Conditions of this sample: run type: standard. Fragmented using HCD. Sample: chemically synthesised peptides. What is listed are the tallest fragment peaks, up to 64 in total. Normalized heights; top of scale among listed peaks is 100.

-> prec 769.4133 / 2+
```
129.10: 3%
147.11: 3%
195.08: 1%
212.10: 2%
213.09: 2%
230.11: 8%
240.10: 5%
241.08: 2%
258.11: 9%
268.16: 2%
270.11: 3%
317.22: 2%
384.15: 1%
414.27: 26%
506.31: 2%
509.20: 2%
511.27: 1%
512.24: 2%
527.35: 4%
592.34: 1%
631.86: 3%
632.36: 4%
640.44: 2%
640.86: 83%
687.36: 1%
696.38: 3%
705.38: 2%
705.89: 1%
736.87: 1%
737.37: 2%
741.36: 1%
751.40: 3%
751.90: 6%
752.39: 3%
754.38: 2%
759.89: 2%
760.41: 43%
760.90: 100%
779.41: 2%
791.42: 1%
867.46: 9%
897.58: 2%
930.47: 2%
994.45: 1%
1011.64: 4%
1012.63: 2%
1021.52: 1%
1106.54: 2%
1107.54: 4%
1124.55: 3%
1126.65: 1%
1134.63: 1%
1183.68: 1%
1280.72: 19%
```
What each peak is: 147.11 [y1], 317.22 [y3], 414.27 [y4], 527.35 [y5], 640.44 [y6], 897.58 [y8], 506.31 [y9(2+)], 1126.65 [y10], 1183.68 [y11], 592.34 [y11(2+)], 1280.72 [y12], 640.86 [y12(2+)], 705.38 [y13(2+)], 258.11 [b2], 1124.55 [b10], 129.10 [y1-H2O], 631.86 [y12-H2O(2+)], 632.36 [y12-NH3(2+)], 696.38 [y13-H2O(2+)], 240.10 [b2-H2O], 241.08 [b2-NH3], 509.20 [b5-H2O], 994.45 [b9-NH3], 1106.54 [b10-H2O], 1107.54 [b10-NH3], 687.36 [b13-H2O(2+)], 230.11 [a2], 760.41 [precursor-H2O(2+)], 760.90 [precursor-NH3(2+)], 268.16 [LPG internal], 270.11 [PGD internal], 384.15 [PGDN internal], 512.24 [PGDNK internal]
ID: QEPGDNKEILPGLK (very strong, 99%)
Monoisotopic mass: 1536.8148 Da
Error: -1.8 ppm
Observed mass: 1536.812 Da